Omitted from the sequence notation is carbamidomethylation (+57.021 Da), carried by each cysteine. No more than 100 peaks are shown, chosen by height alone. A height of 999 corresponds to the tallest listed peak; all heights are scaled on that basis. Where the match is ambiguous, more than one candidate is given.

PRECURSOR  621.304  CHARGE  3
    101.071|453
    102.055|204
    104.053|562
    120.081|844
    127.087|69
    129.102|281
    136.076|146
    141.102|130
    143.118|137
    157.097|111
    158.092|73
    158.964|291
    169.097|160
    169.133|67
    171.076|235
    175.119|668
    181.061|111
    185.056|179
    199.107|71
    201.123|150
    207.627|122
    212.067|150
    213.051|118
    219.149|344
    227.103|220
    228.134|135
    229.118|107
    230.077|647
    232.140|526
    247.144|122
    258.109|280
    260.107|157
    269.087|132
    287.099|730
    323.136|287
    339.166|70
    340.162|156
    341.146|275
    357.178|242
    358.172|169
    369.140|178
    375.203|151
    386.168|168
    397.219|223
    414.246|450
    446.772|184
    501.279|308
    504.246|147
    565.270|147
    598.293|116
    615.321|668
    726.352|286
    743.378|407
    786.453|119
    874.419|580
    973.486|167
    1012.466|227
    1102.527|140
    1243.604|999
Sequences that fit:
1. DNGVFVQEVMQNSPAAR (99%)
Formula: C78H124N24O27S
Monoisotopic mass: 1860.8788 Da
Intensity explained: 71%
Bond coverage: 11 of 16
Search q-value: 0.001
Source protein: AHNAK nucleoprotein (AHNAK, A0A3Q2HJF2)
Protein positions: 30-46
Organism: Equus caballus
Measured neutral mass: 1860.890 Da
Explained peaks: 120.081: immonium F, 287.099: b3, 175.119: y1, 615.321: y6, 230.077: b2, 874.419: y8, 104.053: immonium M, 101.071: immonium Q, 414.246: y4, 743.378: y7, 219.149: internal VF-CO, 501.279: y5, 726.352: y7-NH3, 129.102: internal GV-CO, 258.109: internal QE, 357.178: internal VQE, 397.219: y4-NH3, 102.055: immonium E, 369.140: b4-NH3, 358.172: a4, 386.168: b4, 973.486: y9, 169.097: internal PA, 260.107: internal MQ, 375.203: internal FVQ, 201.123: internal EV-CO, 212.067: b2-H2O, 504.246: internal FVQE, 1102.527: y10, 228.134: internal VQ, 269.087: b3-H2O, 141.102: internal PA-CO, 247.144: internal VF, 207.627: y4++, 213.051: b2-NH3, 598.293: y6-NH3, 157.097: internal GV, 229.118: internal EV, 158.092: y1-NH3, 339.166: internal VQE-H2O

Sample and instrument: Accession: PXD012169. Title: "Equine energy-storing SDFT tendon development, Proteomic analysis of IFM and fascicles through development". The specimen is from Equus caballus. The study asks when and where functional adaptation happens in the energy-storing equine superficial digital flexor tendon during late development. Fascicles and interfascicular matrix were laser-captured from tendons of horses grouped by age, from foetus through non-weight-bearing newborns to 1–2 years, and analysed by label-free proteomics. Proteins were cut into peptides with trypsin. The instrument used was Q Exactive.